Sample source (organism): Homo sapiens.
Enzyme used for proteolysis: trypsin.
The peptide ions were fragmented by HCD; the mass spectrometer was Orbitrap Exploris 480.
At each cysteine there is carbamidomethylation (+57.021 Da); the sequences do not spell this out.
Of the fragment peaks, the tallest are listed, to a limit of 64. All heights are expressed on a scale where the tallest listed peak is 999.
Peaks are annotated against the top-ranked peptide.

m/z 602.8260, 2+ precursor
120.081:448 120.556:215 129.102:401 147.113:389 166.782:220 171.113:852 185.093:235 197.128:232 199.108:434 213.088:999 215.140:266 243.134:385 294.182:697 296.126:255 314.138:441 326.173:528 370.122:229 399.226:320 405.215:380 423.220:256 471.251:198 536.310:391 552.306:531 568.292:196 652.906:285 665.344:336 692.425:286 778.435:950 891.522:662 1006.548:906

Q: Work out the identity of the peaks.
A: 147.113 [y1], 294.182 [y2], 423.220 [y3], 536.310 [y4], 778.435 [y6], 891.522 [y7], 1006.548 [y8], 552.306 [y9++], 199.108 [b2], 314.138 [b3], 129.102 [y1-H2O], 405.215 [y3-H2O], 296.126 [b3-H2O], 171.113 [a2], 185.093 [internal PD-CO], 213.088 [internal PD], 215.140 [internal LE-CO], 243.134 [internal LE], 326.173 [internal PDI], 120.081 [immonium F]

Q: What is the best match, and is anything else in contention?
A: TPDILEIEFK
Estimated confidence: 99%

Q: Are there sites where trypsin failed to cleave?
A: No, none.